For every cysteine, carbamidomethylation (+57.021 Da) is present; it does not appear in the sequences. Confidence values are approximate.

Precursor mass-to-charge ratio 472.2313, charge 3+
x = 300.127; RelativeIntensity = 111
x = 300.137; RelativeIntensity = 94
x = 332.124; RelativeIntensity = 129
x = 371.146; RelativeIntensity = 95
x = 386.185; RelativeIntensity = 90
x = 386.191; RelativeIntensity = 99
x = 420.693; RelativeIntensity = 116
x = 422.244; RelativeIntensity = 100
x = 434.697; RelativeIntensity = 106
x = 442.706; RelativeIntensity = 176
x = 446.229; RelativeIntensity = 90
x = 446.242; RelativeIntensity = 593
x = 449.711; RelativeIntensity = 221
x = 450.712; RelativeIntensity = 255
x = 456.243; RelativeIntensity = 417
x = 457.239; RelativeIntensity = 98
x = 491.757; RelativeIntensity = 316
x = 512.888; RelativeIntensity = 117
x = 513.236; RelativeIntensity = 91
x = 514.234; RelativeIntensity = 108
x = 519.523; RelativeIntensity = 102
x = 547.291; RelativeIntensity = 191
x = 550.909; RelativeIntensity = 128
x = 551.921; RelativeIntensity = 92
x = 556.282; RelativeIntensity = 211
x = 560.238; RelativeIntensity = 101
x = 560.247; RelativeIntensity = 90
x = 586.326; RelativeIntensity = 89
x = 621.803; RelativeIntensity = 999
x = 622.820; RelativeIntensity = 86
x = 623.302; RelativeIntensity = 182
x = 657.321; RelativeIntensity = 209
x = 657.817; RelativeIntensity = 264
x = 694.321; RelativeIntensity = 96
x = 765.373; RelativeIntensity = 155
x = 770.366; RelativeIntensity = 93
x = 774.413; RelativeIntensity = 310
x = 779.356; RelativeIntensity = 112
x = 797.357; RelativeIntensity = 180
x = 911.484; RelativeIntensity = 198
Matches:
1. TAMEAHNITPMAK, 0.99
Chemical formula: C59H99N17O19S2 | Calculated monoisotopic mass: 1413.6745 Da | Share of listed intensity explained: 53% | Cleavages seen: 8 of 12 | Taxon: Candidatus Lokiarchaeum | Neutral mass: 1413.672 Da | Order not fixed by the main ion series: N7-I8, P10-K13
Ions assigned:
x = 300.127; RelativeIntensity = 111; annotation = none
x = 300.137; RelativeIntensity = 94; annotation = int(PMA)
x = 332.124; RelativeIntensity = 129; annotation = none
x = 371.146; RelativeIntensity = 95; annotation = none
x = 386.185; RelativeIntensity = 90; annotation = none
x = 386.191; RelativeIntensity = 99; annotation = none
x = 420.693; RelativeIntensity = 116; annotation = none
x = 422.244; RelativeIntensity = 100; annotation = none
x = 434.697; RelativeIntensity = 106; annotation = b8^2+
x = 442.706; RelativeIntensity = 176; annotation = none
x = 446.229; RelativeIntensity = 90; annotation = none
x = 446.242; RelativeIntensity = 593; annotation = y4
x = 449.711; RelativeIntensity = 221; annotation = none
x = 450.712; RelativeIntensity = 255; annotation = none
x = 456.243; RelativeIntensity = 417; annotation = y8^2+
x = 457.239; RelativeIntensity = 98; annotation = none
x = 491.757; RelativeIntensity = 316; annotation = y9^2+
x = 512.888; RelativeIntensity = 117; annotation = none
x = 513.236; RelativeIntensity = 91; annotation = none
x = 514.234; RelativeIntensity = 108; annotation = none
x = 519.523; RelativeIntensity = 102; annotation = none
x = 547.291; RelativeIntensity = 191; annotation = y5
x = 550.909; RelativeIntensity = 128; annotation = none
x = 551.921; RelativeIntensity = 92; annotation = none
x = 556.282; RelativeIntensity = 211; annotation = y10^2+
x = 560.238; RelativeIntensity = 101; annotation = none
x = 560.247; RelativeIntensity = 90; annotation = none
x = 586.326; RelativeIntensity = 89; annotation = none
x = 621.803; RelativeIntensity = 999; annotation = y11^2+
x = 622.820; RelativeIntensity = 86; annotation = none
x = 623.302; RelativeIntensity = 182; annotation = none
x = 657.321; RelativeIntensity = 209; annotation = y12^2+
x = 657.817; RelativeIntensity = 264; annotation = y12^2+ iso1
x = 694.321; RelativeIntensity = 96; annotation = none
x = 765.373; RelativeIntensity = 155; annotation = none
x = 770.366; RelativeIntensity = 93; annotation = none
x = 774.413; RelativeIntensity = 310; annotation = y7
x = 779.356; RelativeIntensity = 112; annotation = none
x = 797.357; RelativeIntensity = 180; annotation = none
x = 911.484; RelativeIntensity = 198; annotation = y8

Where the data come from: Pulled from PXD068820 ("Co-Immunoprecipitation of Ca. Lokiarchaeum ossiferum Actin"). Sample origin: Candidatus Lokiarchaeum ossiferum. Enzymatic digestion was performed using trypsin. Instrument = timsTOF HT.